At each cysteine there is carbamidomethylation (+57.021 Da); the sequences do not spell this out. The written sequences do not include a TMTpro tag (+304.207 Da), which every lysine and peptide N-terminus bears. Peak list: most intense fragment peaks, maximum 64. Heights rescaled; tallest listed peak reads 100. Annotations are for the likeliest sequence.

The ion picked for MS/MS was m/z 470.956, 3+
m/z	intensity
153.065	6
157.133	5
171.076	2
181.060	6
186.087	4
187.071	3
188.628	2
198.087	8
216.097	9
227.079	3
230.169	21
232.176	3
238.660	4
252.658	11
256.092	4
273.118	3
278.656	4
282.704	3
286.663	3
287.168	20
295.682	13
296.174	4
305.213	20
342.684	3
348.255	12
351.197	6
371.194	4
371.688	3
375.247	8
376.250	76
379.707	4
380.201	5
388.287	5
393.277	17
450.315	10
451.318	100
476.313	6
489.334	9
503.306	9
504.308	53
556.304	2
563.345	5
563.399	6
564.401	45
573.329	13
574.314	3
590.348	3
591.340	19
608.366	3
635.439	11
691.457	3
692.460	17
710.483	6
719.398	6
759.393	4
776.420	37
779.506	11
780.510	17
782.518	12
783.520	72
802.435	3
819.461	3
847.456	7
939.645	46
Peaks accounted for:
y1 +K 451.32
y2 +L 564.40
y2²⁺ 282.70
y3 +A 635.44
y4 +G 692.46
b1 +A 376.25
b2 +Q 504.31
b3 +S 591.34
b4 +Q 719.40
b5 +G 776.42
b6 +A 847.46
b3-H2O 573.33
b3-NH3 574.31
b5-NH3 759.39
a1 348.26
a2 476.31
a3 563.35
a6 819.46
internal QG 186.09
internal QS-H2O 198.09
internal QS 216.10
internal SQG 273.12
cleaved tag 305.21
Sequence: AQSQGALK 99%
Bond coverage: 7 of 7 | Order taken from the database: none

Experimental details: The digest was prepared with trypsin. Instrument = Orbitrap Exploris 480. Fragment peaks have been charge-reduced to 1+ wherever their charge could be determined.